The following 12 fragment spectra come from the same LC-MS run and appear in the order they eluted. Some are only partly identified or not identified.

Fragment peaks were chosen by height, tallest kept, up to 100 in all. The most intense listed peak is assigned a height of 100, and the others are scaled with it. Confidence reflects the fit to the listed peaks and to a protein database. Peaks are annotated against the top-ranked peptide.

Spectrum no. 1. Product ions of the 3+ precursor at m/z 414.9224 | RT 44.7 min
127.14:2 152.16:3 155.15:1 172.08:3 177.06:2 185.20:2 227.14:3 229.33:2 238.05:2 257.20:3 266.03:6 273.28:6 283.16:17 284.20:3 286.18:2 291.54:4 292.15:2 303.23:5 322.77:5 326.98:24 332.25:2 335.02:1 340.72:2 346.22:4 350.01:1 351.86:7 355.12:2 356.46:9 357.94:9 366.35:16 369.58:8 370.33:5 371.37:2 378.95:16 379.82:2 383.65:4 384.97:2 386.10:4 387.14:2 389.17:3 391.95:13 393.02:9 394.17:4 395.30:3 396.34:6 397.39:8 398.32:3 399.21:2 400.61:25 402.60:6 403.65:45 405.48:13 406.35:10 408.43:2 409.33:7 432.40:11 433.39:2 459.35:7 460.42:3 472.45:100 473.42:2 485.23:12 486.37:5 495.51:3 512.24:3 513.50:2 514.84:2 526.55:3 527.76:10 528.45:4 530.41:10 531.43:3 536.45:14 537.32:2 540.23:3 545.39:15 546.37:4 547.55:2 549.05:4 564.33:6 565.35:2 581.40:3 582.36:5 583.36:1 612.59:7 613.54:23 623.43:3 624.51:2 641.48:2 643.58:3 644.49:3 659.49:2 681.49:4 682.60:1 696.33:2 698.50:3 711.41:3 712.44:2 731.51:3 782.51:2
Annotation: 303.23 is y2+, 432.40 is y3+, 545.39 is y4+, 644.49 is y5+, 731.51 is y6+, 472.45 is y8++, 536.45 is y9++, 172.08 is b1+, 512.24 is b4+, 698.50 is b6+, 283.16 is b2-NH3+, 366.35 is y6++ or b9+++, 433.39 is y3+ 13C, 546.37 is y4+ 13C
Sequence: [Carbamyl]-KQLVSVIERK (prob. 85%)

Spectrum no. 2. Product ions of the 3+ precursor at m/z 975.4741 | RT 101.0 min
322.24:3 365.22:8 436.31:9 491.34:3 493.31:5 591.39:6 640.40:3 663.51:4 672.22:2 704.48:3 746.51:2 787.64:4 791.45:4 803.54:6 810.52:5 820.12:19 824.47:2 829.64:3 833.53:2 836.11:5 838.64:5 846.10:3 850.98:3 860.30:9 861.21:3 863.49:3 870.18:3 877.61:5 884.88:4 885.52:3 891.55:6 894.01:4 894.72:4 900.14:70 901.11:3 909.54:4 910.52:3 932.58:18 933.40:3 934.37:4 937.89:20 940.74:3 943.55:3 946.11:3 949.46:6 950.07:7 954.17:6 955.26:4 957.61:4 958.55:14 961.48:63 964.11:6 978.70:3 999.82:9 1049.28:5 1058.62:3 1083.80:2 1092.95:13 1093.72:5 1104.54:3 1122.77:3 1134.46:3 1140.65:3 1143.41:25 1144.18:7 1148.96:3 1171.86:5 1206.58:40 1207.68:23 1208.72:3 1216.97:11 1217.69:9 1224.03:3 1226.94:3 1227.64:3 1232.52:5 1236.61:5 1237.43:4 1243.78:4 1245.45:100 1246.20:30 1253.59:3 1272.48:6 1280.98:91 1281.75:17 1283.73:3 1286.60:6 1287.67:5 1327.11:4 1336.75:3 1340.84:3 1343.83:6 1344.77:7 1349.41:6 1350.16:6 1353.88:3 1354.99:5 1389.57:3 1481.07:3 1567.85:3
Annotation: 491.34 is y5+, 704.48 is y7+, 833.53 is y8+, 1206.58 is y11+, 1343.83 is y12+, 1567.85 is y14+, 820.12 is y15++, 877.61 is y16++, 999.82 is y18++, 1092.95 is y20++, 1143.41 is y21++, 1216.97 is y22++, 1245.45 is y23++, 1280.98 is y24++, 900.14 is y25+++, 937.89 is y26+++, 365.22 is b3+, 436.31 is b4+, 493.31 is b5+, 640.40 is b6+, 1058.62 is b10+, 1286.60 is b12+, 791.45 is b15++, 860.30 is b16++, 1217.69 is b22++, 1207.68 is y11+ 13C, 1287.67 is b12+ 13C
Sequence: [Carbamyl]-AIHAGFTSVMIDASHHPFEENVATTAK (prob. 80%)

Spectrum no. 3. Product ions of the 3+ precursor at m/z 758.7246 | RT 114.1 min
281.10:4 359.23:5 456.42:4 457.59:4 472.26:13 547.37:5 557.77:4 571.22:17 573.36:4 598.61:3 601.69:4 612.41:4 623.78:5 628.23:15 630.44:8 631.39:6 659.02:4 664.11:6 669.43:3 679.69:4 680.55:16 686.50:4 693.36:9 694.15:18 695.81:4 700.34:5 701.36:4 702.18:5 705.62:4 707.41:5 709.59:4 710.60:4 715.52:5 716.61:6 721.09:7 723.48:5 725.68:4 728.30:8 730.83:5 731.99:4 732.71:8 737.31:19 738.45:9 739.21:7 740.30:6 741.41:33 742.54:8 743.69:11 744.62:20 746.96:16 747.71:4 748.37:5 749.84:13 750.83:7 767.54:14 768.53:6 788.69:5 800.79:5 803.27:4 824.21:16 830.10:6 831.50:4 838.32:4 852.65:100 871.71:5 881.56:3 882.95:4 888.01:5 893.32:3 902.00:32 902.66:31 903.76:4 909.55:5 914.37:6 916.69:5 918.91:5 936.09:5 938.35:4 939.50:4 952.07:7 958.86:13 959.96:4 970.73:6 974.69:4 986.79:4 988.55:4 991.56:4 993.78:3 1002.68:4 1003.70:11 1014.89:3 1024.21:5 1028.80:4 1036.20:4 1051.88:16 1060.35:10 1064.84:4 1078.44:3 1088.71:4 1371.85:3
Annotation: 456.42 is y4+, 700.34 is y6+, 573.36 is y10++, 767.54 is y14++, 824.21 is y15++, 902.00 is y17++, 958.86 is y18++, 1051.88 is y20++, 472.26 is b4+, 628.23 is b6+, 741.41 is b7+, 744.62 is b14++, 571.22 is y5+ or b5+, 694.15 is y13++ or b13++, 852.65 is y16++ or b16++, 742.54 is b7+ 13C
Sequence: [Carbamyl]-EGEIVGIFPSGTRTSEDVPLK (prob. 90%)

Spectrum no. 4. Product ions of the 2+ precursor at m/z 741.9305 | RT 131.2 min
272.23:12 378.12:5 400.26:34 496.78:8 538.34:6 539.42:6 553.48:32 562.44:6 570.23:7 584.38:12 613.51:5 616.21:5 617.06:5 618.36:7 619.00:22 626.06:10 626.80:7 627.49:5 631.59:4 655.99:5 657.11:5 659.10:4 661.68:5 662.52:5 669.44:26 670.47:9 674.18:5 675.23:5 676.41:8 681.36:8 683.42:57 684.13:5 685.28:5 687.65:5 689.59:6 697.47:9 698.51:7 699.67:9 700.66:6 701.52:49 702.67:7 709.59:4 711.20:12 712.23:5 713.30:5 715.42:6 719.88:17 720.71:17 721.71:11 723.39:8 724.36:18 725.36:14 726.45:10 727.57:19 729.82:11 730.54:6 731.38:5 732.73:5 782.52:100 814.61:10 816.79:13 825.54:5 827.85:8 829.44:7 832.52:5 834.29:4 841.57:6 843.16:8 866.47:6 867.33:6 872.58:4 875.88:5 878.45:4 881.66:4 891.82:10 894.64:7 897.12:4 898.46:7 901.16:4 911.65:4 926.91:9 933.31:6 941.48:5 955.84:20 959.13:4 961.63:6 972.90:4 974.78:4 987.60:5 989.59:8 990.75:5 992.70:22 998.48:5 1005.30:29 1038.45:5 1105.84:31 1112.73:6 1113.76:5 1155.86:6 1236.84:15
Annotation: 701.52 is y6+, 814.61 is y7+, 669.44 is b5+, 782.52 is b6+, 992.70 is b8+, 1105.84 is b9+, 553.48 is b9++, 1236.84 is b10+, 619.00 is b10++, 538.34 is b4-H2O+, 974.78 is b8-H2O+, 683.42 is b11++ or y6-H2O+, 670.47 is b5+ 13C, 702.67 is y6+ 13C
Sequence: [Carbamyl]-RKPMIIPIIMEV (prob. 80%) or RK[Carbamyl]PMIIPIIMEV (prob. 5%)

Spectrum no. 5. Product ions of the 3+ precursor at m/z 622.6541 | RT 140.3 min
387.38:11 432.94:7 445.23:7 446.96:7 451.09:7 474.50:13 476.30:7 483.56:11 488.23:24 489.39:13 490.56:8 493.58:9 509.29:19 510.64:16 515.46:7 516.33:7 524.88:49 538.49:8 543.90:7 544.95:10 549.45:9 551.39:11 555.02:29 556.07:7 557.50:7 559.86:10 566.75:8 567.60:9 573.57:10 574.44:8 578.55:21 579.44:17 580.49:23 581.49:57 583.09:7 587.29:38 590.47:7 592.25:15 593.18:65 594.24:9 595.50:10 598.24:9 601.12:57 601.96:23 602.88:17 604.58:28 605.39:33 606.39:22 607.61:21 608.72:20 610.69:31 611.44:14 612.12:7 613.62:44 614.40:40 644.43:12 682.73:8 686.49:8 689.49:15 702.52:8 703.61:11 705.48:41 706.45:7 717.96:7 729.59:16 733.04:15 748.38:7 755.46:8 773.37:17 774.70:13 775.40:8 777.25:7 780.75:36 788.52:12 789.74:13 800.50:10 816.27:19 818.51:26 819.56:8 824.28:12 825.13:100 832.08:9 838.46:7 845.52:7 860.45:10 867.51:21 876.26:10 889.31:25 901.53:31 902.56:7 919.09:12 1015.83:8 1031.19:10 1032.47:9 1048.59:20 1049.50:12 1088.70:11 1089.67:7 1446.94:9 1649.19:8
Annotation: 604.58 is y6+, 705.48 is y7+, 818.51 is y8+, 483.56 is y9++, 612.12 is y11++, 644.43 is b5+, 773.37 is b6+, 387.38 is b6++, 901.53 is b7+, 1048.59 is b8+, 524.88 is b8++, 581.49 is b9++, 689.49 is b11++, 789.74 is b13++, 825.13 is b14++, 889.31 is b15++, 593.18 is b15+++, 538.49 is y10-H2O++, 755.46 is b6-H2O+, 780.75 is b13-H2O++, 733.04 is b12++ or y13++, 706.45 is y7+ 13C, 819.56 is y8+ 13C, 902.56 is b7+ 13C, 1049.50 is b8+ 13C
Sequence: [Carbamyl]-TKEEIEQFLTDSLAKA (prob. 35%)

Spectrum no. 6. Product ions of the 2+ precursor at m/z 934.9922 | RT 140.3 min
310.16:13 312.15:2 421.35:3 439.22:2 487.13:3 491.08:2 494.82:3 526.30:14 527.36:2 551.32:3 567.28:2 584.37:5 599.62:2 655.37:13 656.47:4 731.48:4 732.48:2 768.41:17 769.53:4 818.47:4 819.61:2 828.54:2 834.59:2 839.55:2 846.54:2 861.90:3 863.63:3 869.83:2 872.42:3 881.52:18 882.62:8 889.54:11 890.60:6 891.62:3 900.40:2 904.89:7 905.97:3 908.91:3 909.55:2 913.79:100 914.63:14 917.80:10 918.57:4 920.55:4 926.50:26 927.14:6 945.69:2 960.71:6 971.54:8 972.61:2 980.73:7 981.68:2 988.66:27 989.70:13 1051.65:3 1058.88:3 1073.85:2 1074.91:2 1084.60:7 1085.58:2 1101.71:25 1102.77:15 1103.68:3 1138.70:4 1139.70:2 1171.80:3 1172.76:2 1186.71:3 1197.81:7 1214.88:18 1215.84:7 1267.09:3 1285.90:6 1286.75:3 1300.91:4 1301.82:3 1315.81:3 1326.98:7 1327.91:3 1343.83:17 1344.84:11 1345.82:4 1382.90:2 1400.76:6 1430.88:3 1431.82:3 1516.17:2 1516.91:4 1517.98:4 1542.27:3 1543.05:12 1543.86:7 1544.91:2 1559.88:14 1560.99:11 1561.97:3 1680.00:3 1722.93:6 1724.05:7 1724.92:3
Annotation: 310.16 is y2+, 439.22 is y3+, 526.30 is y4+, 655.37 is y5+, 768.41 is y6+, 881.52 is y7+, 980.73 is y8+, 1051.65 is y9+, 1138.70 is y10+, 1400.76 is y12+, 584.37 is b5+, 731.48 is b6+, 818.47 is b7+, 889.54 is b8+, 988.66 is b9+, 1101.71 is b10+, 1214.88 is b11+, 1343.83 is b12+, 1430.88 is b13+, 1559.88 is b14+, 1722.93 is b15+, 421.35 is y3-H2O+, 567.28 is b5-NH3+, 872.42 is b8-NH3+, 971.54 is b9-NH3+, 1084.60 is b10-NH3+, 1197.81 is b11-NH3+, 1315.81 is a12+, 527.36 is y4+ 13C, 656.47 is y5+ 13C, 732.48 is b6+ 13C, 769.53 is y6+ 13C, 819.61 is b7+ 13C, 882.62 is y7+ 13C, 890.60 is b8+ 13C, 972.61 is b9-NH3+ 13C, 981.68 is y8+ 13C, 989.70 is b9+ 13C, 1085.58 is b10-NH3+ 13C, 1102.77 is b10+ 13C, 1139.70 is y10+ 13C, 1215.84 is b11+ 13C, 1344.84 is b12+ 13C, 1431.82 is b13+ 13C, 1560.99 is b14+ 13C, 1724.05 is b15+ 13C
Sequence: [Carbamyl]-AVVRDFSAVLLESEYK (prob. 85%)

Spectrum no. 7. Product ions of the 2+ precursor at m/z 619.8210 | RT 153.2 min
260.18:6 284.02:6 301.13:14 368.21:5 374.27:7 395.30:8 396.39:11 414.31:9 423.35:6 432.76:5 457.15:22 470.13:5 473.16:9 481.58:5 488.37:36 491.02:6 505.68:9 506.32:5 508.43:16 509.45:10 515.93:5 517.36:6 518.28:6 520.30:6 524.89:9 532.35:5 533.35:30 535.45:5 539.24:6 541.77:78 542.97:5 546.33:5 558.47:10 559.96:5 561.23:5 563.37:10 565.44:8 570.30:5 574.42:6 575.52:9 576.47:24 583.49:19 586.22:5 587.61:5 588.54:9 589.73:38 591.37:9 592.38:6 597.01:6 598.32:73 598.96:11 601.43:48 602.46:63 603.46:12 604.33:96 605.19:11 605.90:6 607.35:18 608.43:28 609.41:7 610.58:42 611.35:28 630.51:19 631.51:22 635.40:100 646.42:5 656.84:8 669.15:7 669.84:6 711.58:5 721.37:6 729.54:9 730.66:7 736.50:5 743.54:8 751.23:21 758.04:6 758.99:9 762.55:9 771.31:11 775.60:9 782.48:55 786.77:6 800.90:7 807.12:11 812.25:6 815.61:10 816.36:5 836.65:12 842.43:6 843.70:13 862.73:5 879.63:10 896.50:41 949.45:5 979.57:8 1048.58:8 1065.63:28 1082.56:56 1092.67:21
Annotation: 260.18 is y2+, 374.27 is y3+, 488.37 is y4+, 635.40 is y5+, 782.48 is y6+, 896.50 is y7+, 1082.56 is y8+, 541.77 is y8++, 457.15 is b3+, 604.33 is b4+, 979.57 is b7+, 1092.67 is b8+, 586.22 is b4-H2O+, 610.58 is prec-H2O++, 605.19 is b4+ 13C
Sequence: [Carbamyl]-IWNFFNNLK (prob. 90%)

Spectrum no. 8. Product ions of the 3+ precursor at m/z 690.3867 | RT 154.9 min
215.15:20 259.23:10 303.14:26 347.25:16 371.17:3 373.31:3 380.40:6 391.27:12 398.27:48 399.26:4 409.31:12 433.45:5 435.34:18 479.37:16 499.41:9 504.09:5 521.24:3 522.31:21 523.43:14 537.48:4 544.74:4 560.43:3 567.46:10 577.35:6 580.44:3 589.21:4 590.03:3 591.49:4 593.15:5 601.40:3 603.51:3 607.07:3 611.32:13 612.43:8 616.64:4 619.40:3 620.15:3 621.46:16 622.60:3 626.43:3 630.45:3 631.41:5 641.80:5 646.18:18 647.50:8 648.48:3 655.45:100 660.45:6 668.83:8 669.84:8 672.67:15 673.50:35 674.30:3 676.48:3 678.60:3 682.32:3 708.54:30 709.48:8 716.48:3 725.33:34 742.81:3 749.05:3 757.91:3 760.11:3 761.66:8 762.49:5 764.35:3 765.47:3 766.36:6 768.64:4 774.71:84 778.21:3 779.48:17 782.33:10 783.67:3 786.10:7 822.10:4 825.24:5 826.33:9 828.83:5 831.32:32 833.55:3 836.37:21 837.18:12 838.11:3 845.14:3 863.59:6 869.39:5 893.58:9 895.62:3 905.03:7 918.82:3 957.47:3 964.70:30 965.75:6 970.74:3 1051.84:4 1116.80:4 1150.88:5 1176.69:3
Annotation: 398.27 is y4+, 499.41 is y5+, 782.33 is y8+, 1176.69 is y12+, 646.18 is y13++, 774.71 is y16++, 831.32 is y17++, 409.31 is b3+, 522.31 is b4+, 621.46 is b5+, 779.48 is b7+, 893.58 is b8+, 836.37 is b16++, 391.27 is b3-H2O+, 672.67 is y14-H2O++ or b13++, 708.54 is b6+ or y7-NH3+, 725.33 is y15++ or y7+, 399.26 is y4+ 13C, 622.60 is b5+ 13C
Sequence: [Carbamyl]-SMFIVSANPLALGLLTPPGK (prob. 90%)

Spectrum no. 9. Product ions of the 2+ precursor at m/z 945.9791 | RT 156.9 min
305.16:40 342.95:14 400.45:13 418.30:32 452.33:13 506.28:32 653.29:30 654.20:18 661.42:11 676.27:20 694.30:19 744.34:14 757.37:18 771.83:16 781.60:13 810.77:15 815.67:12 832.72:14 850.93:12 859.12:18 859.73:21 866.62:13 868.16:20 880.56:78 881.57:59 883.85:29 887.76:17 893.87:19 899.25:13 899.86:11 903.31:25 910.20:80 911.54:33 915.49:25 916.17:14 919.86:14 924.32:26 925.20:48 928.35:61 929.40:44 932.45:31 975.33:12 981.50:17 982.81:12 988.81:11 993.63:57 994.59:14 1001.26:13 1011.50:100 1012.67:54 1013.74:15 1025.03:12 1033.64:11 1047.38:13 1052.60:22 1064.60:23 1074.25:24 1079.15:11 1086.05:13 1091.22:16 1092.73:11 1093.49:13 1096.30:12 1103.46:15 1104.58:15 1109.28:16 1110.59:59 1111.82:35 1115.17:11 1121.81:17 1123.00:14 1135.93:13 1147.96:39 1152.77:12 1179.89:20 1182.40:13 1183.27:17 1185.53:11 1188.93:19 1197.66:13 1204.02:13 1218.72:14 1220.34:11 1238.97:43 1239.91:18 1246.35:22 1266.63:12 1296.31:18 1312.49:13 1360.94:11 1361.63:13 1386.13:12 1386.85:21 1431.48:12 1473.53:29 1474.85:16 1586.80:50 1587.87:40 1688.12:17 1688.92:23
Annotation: 305.16 is y3+, 418.30 is y4+, 694.30 is y6+, 1011.50 is y9+, 1110.59 is y10+, 868.16 is y15++, 653.29 is b5+, 880.56 is b7+, 981.50 is b8+, 1197.66 is b10+, 1586.80 is b13+, 1064.60 is b9-H2O+, 506.28 is b4+ or y9++, 1012.67 is y9+ 13C, 1587.87 is b13+ 13C
Sequence: [Carbamyl]-LADYFQVTTDYLLTGK (prob. 90%)

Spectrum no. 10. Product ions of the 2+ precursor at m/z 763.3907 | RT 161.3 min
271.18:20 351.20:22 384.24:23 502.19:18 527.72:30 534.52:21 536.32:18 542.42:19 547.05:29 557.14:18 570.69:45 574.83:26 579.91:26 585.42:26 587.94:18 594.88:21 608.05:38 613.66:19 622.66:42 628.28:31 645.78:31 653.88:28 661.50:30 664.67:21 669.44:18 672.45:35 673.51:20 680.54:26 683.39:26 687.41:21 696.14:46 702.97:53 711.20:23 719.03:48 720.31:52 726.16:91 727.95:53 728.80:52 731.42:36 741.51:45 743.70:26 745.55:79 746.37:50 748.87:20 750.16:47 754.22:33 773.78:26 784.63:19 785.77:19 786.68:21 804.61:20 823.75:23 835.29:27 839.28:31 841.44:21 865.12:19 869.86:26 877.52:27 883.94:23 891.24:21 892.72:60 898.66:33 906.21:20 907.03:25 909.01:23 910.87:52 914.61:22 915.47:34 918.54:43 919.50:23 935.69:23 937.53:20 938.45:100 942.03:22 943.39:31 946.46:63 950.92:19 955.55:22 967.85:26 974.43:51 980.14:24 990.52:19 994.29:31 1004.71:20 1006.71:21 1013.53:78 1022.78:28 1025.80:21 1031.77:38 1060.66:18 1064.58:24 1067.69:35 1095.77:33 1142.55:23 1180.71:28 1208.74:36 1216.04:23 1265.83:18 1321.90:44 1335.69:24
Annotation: 672.45 is y6+, 898.66 is y8+, 1013.53 is y9+, 1142.55 is y10+, 271.18 is b2+, 384.24 is b3+, 628.28 is b5+, 1095.77 is b9+, 1208.74 is b10+, 1321.90 is b11+, 754.22 is prec-H2O++, 673.51 is y6+ 13C
Sequence: [Carbamyl]-NLLEDPEQLLLEG (prob. 40%)

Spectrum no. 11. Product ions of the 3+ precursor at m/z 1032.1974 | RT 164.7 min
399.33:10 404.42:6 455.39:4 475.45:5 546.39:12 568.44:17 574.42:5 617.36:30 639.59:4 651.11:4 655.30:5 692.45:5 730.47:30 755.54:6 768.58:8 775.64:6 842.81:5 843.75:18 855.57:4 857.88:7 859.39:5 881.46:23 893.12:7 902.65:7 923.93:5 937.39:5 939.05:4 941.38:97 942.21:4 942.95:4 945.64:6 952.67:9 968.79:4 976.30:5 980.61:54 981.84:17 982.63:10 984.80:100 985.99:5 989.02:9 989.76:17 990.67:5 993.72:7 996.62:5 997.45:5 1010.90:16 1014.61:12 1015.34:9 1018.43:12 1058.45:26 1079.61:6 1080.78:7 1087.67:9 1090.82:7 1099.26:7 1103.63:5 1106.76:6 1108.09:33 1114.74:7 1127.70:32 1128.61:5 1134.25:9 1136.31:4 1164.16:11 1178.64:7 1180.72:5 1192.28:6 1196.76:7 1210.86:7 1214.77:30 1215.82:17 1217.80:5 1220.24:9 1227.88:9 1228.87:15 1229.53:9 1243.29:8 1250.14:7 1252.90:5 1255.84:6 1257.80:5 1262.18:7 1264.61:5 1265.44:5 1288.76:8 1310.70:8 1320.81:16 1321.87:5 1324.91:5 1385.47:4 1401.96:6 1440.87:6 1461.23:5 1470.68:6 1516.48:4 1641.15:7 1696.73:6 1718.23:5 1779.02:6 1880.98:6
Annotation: 475.45 is y4+, 574.42 is y5+, 1470.68 is y13+, 1880.98 is y17+, 941.38 is y17++, 984.80 is y18++, 1058.45 is y19++, 1164.16 is y21++, 1228.87 is y22++, 1320.81 is y24++, 455.39 is b4+, 568.44 is b5+, 768.58 is b7+, 881.46 is b8+, 980.61 is b9+, 1127.70 is b10+, 1214.77 is b11+, 1310.70 is b24++, 1196.76 is b11-H2O+, 1779.02 is b17-H2O+, 952.67 is y8+ or a9+, 1128.61 is b10+ 13C, 1215.82 is b11+ 13C
Sequence: [Carbamyl]-GLQLLAELVFSPALEGDAFQSQYVAQEK (prob. 55%) or [Carbamyl]-GLQLLAEIVFSPALEGDAFQSQYVAQEK (prob. 30%)

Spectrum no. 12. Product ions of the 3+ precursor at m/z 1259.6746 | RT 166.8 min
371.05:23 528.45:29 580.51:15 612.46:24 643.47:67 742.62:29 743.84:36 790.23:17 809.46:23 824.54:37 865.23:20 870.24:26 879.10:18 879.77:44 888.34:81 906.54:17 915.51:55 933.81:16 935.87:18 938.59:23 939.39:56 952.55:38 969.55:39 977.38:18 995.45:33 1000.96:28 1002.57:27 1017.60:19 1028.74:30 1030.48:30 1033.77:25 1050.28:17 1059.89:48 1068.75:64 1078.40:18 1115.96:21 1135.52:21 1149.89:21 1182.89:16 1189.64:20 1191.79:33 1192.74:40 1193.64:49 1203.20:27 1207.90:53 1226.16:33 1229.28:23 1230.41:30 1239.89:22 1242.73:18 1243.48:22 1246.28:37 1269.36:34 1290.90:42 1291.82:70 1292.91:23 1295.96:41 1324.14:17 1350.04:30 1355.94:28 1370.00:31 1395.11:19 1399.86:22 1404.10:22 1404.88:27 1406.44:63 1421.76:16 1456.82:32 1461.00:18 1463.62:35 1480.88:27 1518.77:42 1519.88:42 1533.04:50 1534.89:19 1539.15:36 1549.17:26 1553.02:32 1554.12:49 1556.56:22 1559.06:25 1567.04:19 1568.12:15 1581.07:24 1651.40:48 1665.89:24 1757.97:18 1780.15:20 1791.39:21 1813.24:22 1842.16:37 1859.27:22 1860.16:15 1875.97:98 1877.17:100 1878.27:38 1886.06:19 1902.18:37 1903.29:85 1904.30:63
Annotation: 528.45 is y4+, 643.47 is y5+, 742.62 is y6+, 969.55 is y8+, 1068.75 is y9+, 1295.96 is y11+, 1553.02 is y13+, 1875.97 is y16+, 938.59 is y16++, 1002.57 is y17++, 915.51 is b8+, 1028.74 is b9+, 1191.79 is b10+, 1290.90 is b11+, 1533.04 is b13+, 1902.18 is b16+, 1404.88 is b24++, 1518.77 is b26++, 1534.89 is y13-H2O+, 1050.28 is y18-H2O++, 1559.06 is b27-H2O++
Sequence: [Carbamyl]-MVRLGDAELYVLEQLQPLIQENIVNIVDAFYK (prob. 50%)

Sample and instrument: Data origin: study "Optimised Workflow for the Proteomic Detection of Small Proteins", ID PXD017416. Sample species: Bacillus subtilis subsp. subtilis str. 168. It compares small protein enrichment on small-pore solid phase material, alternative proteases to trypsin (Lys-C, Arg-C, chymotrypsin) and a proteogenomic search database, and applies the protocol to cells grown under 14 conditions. Protein digestion was performed with trypsin. Fragmentation method: CID. Fragment tolerance: 0.5 m/z.